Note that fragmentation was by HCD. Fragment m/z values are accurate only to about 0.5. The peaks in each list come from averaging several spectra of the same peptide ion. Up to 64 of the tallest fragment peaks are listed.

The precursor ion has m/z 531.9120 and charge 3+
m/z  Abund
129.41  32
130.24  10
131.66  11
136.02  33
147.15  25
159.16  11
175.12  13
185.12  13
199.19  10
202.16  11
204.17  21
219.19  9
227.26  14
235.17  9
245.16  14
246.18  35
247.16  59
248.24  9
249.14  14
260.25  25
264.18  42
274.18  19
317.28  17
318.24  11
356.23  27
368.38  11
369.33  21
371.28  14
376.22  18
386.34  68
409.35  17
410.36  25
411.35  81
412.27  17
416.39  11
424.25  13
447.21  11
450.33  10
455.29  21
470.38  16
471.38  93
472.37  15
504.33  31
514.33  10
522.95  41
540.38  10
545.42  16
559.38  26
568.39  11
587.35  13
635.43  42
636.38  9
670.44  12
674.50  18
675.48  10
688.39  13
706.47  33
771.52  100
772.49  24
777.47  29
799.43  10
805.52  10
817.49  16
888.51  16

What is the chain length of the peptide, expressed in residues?
Peptide length = 14 residues.

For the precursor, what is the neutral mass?
Taking the proton mass 1.00728 off the m/z and then multiplying by 3 gives 1592.714 Da.

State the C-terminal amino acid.
Lysine, written K.

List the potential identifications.
SAQHYTEAAMDEIK [99%]

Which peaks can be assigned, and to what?
147.15 (y1), 260.25 (y2), 504.33 (y4), 635.43 (y5), 706.47 (y6), 777.47 (y7), 159.16 (b2), 424.25 (b4), 587.35 (b5), 688.39 (b6), 817.49 (b7), 409.35 (b7++), 371.28 (y3-H2O), 799.43 (b7-H2O), 471.38 (b9-H2O++), 888.51 (b8 or y8-H2O), 136.02 (Imm-Y), 636.38 (y5 isotope)

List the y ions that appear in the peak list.
y1, y2, y4, y5, y6 and y7.